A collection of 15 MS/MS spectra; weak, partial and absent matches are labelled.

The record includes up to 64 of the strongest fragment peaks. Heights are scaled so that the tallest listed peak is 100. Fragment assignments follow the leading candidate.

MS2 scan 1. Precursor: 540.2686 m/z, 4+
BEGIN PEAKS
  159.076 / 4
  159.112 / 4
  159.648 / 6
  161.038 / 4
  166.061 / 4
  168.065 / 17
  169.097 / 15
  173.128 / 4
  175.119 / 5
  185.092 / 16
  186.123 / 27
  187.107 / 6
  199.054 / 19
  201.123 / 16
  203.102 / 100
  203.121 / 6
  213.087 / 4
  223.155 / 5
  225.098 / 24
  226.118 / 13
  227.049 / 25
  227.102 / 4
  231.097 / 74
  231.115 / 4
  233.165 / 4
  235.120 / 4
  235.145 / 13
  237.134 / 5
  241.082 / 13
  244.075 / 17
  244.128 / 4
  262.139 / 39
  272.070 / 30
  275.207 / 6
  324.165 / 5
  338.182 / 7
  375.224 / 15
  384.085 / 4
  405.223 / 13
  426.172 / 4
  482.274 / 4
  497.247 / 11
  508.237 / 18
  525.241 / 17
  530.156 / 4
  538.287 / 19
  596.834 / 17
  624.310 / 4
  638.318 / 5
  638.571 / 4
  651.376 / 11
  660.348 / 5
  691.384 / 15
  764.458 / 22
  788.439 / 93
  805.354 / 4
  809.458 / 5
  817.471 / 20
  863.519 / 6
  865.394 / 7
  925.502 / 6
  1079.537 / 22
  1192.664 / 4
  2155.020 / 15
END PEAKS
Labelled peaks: 244.075: a2 | 272.070: b2 | 324.165: internal VSH | 338.182: internal SHI | 384.085: b3-17 | 405.223: internal PAVH | 530.156: b4 | 596.834: y11^2+ | 691.384: y6 | 788.439: y7 | 925.502: y8 | 1079.537: precursor^2+ | 1192.664: y11
Best hit: C[+57.0215]Q[-17.0265]EEVSHIPAVHPGSFRPK
Probability: 0.40

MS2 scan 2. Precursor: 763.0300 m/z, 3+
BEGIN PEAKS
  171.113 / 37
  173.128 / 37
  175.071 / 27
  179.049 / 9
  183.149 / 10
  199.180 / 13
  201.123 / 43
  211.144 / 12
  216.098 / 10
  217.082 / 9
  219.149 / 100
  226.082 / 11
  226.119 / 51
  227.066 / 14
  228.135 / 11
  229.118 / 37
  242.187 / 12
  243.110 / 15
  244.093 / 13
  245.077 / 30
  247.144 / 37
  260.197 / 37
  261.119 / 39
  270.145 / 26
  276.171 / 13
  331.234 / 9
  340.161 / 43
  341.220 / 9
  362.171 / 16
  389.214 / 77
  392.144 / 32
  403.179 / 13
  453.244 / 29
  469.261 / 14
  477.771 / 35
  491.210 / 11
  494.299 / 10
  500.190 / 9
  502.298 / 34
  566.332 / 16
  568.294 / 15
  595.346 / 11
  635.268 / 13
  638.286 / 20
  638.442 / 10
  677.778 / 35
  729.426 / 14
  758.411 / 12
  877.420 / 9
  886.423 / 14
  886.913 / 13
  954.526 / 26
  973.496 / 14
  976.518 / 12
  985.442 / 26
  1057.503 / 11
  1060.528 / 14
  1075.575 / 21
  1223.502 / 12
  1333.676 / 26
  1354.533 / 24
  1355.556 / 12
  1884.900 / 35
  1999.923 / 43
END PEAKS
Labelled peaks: 175.071: b2 | 242.187: y2-18 | 260.197: y2 | 270.145: b3-18 | 331.234: y3 | 403.179: b4 | 494.299: y4 | 595.346: y5 | 758.411: y6 | 886.423: y15^2+ | 973.496: y8 | 1884.900: y16 | 1999.923: y17
Best hit: SSIDIENGFISESQYTYALK plus a sodium ion in place of a proton (+21.982 Da), site not determined
Probability: 0.90

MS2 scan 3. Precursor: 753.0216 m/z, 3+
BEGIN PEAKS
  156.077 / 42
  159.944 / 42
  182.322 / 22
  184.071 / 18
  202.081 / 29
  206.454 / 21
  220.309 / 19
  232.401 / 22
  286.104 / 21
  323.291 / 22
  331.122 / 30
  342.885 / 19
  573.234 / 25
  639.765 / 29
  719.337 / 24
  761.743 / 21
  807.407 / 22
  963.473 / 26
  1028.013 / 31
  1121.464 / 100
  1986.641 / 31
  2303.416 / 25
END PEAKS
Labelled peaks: none
Best hit: unknown

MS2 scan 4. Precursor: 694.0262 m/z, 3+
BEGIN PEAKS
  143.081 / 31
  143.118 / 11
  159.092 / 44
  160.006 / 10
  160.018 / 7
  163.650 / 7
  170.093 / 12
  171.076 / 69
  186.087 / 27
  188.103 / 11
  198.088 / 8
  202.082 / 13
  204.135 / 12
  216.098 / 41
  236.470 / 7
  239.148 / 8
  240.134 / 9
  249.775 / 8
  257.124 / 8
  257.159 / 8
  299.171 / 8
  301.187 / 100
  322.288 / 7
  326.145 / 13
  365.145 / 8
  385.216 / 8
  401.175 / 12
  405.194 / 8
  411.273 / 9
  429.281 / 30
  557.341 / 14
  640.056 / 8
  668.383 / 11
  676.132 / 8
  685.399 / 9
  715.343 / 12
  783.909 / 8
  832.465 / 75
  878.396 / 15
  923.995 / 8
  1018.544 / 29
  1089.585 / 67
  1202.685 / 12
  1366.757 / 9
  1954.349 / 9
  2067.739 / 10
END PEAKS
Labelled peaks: 159.092: Imm-W | 186.087: internal QG | 188.103: a2 | 198.088: b2-18 | 202.082: internal SN | 204.135: y2 | 216.098: b2 | 257.124: internal QQ | 257.159: internal QK | 299.171: internal QGI | 301.187: y3 | 326.145: b3-18 | 365.145: internal SNY | 385.216: internal QQK | 401.175: b4 | 405.194: internal AWF | 411.273: y4-18 | 429.281: y4 | 557.341: y5 | 668.383: y6-17 | 685.399: y6 | 715.343: b7 | 783.909: y13^2+ | 832.465: y7 | 878.396: b8 | 923.995: y16-18^2+ | 1018.544: y8 | 1089.585: y9 | 1202.685: y10
Best hit: [+57.0215]-ASQGISNYLAWFQQKPGK
Probability: 0.75

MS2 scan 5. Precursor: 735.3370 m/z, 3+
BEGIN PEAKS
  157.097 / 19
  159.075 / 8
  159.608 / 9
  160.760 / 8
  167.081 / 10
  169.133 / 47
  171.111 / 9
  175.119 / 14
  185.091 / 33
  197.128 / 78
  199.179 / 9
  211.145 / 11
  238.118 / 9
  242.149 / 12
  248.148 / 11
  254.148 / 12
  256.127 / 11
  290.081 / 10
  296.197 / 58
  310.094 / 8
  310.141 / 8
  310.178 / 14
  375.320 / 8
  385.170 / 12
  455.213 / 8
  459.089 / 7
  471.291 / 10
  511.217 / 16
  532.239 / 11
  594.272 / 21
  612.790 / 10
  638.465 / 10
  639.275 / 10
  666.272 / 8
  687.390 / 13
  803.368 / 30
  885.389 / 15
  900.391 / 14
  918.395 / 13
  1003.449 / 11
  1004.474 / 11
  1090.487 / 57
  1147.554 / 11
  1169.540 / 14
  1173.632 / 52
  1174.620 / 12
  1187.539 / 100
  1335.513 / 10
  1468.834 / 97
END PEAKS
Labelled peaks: 159.075: b2 | 238.118: internal PSA-18 | 254.148: b3-18 | 256.127: internal PSA | 310.178: y2 | 385.170: internal PSAE | 511.217: y3-17 | 532.239: internal PSAEF | 594.272: y9^2+ | 639.275: y4-17 | 803.368: y5 | 900.391: b9-18 | 918.395: b9 | 1003.449: y7 | 1090.487: y8 | 1169.540: y9-18 | 1187.539: y9
Best hit: GTLQC[+57.0215]EASAVPSAEFQW[+31.9898]YK
Probability: 0.40

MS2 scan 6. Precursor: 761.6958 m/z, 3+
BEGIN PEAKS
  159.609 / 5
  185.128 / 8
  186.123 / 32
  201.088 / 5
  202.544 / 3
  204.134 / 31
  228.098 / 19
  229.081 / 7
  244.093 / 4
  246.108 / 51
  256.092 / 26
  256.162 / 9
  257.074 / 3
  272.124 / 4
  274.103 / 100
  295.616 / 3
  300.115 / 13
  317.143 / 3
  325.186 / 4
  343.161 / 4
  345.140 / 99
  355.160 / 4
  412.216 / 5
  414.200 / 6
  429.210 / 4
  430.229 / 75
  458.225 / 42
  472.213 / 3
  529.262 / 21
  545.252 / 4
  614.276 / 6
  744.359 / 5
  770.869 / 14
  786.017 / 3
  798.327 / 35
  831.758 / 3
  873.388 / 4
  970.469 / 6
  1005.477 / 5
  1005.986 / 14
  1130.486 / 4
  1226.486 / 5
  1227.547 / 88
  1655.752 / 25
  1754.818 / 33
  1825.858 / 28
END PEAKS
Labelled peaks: 185.128: internal AL | 186.123: y2-18 | 201.088: internal EA | 204.134: y2 | 244.093: internal QD | 246.108: a2 | 256.092: b2-18 | 272.124: internal VDG | 274.103: b2 | 317.143: a3 | 343.161: internal AVDG | 345.140: b3 | 355.160: internal PGAE | 412.216: y4-18 | 430.229: y4 | 458.225: b4 | 529.262: b5 | 545.252: y5 | 614.276: y12^2+ | 744.359: y7 | 770.869: y16^2+ | 873.388: y8 | 1130.486: y11 | 1227.547: y12 | 1655.752: y17 | 1754.818: y18 | 1825.858: y19
Best hit: [+57.0215]-SEALAVDGAGKPGAEEAQDPEGK
Probability: 0.70

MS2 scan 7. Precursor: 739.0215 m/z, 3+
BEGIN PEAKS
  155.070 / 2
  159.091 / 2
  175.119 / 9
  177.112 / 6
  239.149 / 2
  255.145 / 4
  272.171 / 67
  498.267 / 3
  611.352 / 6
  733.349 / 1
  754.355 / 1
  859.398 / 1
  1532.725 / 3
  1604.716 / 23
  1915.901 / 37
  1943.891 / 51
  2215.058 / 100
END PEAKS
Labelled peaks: none
Best hit: not identified

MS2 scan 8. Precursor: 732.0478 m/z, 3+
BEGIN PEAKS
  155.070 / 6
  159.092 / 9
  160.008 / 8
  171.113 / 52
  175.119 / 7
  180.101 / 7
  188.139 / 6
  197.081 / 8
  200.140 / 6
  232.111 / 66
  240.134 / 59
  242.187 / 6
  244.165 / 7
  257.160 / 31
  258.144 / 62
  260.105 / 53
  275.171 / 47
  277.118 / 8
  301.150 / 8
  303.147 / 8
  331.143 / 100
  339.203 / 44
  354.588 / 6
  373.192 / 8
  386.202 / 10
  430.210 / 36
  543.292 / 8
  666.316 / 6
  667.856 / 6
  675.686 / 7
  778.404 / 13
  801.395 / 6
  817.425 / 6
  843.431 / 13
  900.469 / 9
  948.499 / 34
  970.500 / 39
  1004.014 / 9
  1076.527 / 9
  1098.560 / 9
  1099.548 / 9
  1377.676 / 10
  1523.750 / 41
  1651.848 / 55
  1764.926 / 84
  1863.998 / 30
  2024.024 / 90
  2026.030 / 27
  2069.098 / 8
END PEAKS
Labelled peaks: 171.113: b2 | 232.111: internal VC[+57.0215]-28 | 242.187: internal LK | 257.160: y2-18 | 258.144: y2-17 | 260.105: internal VC[+57.0215] | 275.171: y2 | 301.150: internal KGD | 303.147: a3 | 331.143: b3 | 373.192: internal C[+57.0215]VL | 430.210: b4 | 543.292: b5 | 817.425: y15-18^2+ | 843.431: b8 | 900.469: b9 | 970.500: y8 | 1004.014: y18-17^2+ | 1098.560: y9 | 1523.750: y14 | 1651.848: y15 | 1764.926: y16 | 1863.998: y17 | 2024.024: y18
Best hit: AVC[+57.0215]VLKGDGPVQGIINFEQK plus a sodium ion in place of a proton (+21.982 Da), site not determined
Probability: 0.90

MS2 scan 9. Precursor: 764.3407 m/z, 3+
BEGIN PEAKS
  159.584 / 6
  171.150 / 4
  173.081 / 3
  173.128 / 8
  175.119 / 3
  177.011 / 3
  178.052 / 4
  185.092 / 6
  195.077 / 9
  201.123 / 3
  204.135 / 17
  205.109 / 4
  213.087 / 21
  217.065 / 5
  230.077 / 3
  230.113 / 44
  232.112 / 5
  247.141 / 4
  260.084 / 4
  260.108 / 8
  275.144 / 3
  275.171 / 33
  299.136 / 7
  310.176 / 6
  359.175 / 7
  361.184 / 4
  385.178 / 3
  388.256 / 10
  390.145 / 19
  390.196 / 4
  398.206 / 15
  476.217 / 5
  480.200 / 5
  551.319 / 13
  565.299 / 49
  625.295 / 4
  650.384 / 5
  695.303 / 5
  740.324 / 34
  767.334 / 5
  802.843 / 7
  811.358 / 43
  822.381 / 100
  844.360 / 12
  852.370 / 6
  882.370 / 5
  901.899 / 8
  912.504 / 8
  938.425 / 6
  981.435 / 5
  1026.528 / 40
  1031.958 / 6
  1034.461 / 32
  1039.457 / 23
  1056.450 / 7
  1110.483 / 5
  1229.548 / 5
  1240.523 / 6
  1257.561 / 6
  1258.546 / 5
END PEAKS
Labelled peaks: 213.087: b2-17 | 230.113: b2 | 232.112: internal C[+57.0215]V-28 | 260.108: internal C[+57.0215]V | 310.176: y2 | 359.175: internal C[+57.0215]VV | 390.145: b3 | 565.299: y5 | 695.303: y12^2+ | 802.843: y15^2+ | 822.381: y7 | 852.370: y16^2+ | 901.899: y17^2+ | 1034.461: y9 | 1039.457: b10 | 1110.483: b11 | 1240.523: b12-17 | 1257.561: b12
Best hit: TQC[+57.0215]VVVAGSDAFPDPC[+57.0215]PGTYK and a sodium ion in place of a proton (+21.982 Da), position not fixed by the fragments
Probability: 0.90

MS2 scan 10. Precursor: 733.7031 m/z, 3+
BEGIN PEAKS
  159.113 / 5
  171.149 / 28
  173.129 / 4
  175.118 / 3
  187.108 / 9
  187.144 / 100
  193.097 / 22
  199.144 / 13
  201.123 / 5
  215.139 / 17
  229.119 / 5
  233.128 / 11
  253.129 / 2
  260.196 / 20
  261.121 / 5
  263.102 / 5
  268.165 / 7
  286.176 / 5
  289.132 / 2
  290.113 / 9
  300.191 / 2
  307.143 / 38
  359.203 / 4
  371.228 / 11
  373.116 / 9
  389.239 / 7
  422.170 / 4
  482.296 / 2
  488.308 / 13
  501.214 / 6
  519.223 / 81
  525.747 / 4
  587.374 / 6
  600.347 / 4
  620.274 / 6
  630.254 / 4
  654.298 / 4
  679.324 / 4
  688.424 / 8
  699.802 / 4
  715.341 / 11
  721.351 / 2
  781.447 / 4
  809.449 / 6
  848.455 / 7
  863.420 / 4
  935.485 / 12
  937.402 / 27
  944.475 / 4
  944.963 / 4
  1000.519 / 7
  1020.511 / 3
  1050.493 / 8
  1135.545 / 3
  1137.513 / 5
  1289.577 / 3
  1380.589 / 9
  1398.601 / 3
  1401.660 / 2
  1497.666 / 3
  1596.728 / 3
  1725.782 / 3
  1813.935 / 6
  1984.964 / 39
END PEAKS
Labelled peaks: 187.144: a2 | 215.139: b2 | 260.196: y2 | 300.191: internal TVV | 371.228: y3-18 | 389.239: y3 | 488.308: y4 | 587.374: y5 | 679.324: internal PYFRD | 688.424: y6 | 848.455: y7 | 935.485: y8 | 1984.964: y16
Best hit: TIPYFRDEELSC[+57.0215]TVVELK
Probability: 0.99

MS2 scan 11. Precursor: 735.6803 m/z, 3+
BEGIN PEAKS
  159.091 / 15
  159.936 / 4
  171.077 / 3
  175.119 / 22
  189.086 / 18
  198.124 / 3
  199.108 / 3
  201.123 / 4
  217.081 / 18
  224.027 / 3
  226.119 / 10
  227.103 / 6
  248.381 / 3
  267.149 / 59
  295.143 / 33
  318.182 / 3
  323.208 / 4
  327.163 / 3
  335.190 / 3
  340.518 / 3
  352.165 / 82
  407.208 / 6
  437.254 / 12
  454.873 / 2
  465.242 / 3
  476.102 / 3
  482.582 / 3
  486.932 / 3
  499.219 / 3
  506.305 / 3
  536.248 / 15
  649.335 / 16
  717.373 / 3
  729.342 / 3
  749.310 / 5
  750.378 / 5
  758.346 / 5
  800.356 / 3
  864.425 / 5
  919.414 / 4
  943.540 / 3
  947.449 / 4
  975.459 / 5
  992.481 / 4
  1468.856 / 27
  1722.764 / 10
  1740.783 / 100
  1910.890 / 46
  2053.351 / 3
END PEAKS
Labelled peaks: 175.119: y1 | 198.124: internal PQ-28 | 226.119: internal PQ | 267.149: a2 | 295.143: b2 | 318.182: internal FGL | 352.165: b3 | 407.208: y3 | 536.248: y4 | 649.335: y5 | 750.378: y6 | 758.346: y13^2+ | 864.425: y7 | 975.459: y8-17 | 992.481: y8 | 1722.764: y15-18 | 1740.783: y15 | 1910.890: y17
Best hit: FFGLPQTGDLDQNTIETMR with a sodium ion in place of a proton (+21.982 Da); the site is not settled
Probability: 0.90

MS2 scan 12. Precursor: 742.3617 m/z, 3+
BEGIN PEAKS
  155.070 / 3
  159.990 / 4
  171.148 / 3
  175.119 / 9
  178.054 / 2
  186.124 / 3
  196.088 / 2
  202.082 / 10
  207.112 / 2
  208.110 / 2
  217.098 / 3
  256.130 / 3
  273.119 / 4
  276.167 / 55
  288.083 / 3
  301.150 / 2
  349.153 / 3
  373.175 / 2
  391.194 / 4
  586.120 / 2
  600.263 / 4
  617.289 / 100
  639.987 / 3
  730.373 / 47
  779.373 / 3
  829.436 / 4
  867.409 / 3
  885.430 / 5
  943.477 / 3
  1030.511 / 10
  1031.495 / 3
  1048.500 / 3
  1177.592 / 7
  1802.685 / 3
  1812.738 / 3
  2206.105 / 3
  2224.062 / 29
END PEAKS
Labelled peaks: 175.119: y1 | 202.082: internal SN | 273.119: internal SQG | 276.167: y2 | 288.083: internal N[+0.9840]GD | 301.150: internal SNV | 349.153: internal FSN | 391.194: y3 | 600.263: y5-17 | 617.289: y5 | 730.373: y6 | 829.436: y7 | 885.430: b9 | 943.477: y8 | 1030.511: y9 | 1048.500: b10 | 1177.592: y10
Best hit: VSQGLN[+0.9840]GDLYFSNVLPEDTR
Probability: 0.70
Alternatives: VSQ[+0.9840]GLNGDLYFSNVLPEDTR, 0.25
These differ only in where the modification sits.

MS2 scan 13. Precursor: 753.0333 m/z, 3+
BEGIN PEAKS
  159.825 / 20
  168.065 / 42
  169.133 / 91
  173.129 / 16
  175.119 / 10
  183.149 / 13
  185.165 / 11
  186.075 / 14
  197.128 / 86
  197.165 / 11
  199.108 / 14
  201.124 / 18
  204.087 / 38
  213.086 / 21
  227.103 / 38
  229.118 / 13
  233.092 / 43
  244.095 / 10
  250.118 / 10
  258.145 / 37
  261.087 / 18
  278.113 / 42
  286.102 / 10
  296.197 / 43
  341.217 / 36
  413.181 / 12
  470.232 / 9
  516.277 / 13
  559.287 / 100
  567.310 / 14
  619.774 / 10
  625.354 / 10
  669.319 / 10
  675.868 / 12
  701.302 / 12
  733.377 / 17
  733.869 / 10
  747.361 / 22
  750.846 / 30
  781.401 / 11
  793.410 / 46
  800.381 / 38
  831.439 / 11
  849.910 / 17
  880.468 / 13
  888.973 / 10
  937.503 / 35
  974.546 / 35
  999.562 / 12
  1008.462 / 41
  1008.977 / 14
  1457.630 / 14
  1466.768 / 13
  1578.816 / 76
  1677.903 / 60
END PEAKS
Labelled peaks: 258.145: y2-18 | 296.197: internal VVP | 413.181: internal PWE | 559.287: y4 | 619.774: b11^2+ | 669.319: b12^2+ | 747.361: y12^2+ | 750.846: b13^2+ | 800.381: b14^2+ | 849.910: b15^2+ | 1008.462: y17^2+
Best hit: KLGQSLDC[+57.0215]NAEVYVVPWEK plus a sodium ion in place of a proton (+21.982 Da), site not determined
Probability: 0.40

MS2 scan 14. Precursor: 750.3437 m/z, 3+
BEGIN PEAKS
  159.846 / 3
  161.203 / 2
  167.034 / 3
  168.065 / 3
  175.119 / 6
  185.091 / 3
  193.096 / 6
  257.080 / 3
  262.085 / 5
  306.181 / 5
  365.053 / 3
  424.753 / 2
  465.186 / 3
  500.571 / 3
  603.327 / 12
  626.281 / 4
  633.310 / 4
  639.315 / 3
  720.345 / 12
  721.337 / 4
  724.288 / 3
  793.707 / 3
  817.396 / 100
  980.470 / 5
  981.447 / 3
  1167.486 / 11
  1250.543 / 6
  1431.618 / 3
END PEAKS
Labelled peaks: none
Best hit: no confident match

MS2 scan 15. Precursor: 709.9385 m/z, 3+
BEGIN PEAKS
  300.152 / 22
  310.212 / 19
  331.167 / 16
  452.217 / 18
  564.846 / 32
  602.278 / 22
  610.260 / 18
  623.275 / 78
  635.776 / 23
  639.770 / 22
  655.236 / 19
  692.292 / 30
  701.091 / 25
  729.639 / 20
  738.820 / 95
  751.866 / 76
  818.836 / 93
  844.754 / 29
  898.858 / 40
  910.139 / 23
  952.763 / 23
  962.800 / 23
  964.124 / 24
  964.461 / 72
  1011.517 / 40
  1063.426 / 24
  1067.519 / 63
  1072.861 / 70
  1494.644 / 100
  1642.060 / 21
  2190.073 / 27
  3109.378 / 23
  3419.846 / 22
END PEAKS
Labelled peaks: 452.217: y7^2+ | 602.278: y5 | 738.820: y12^2+ | 818.836: y13^2+ | 898.858: y14^2+ | 1063.426: y8
Best hit: DSEC[+57.0215]C[+57.0215]GDQLC[+57.0215]VW[+15.9949]GHC[+57.0215]TK
Probability: 0.35

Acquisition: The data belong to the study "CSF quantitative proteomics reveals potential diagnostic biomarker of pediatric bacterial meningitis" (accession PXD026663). Species sampled: Homo sapiens. Protease: trypsin. The mass spectrometer used for acquisition was Q Exactive. Fragment peaks have been charge-reduced to 1+ wherever their charge could be determined.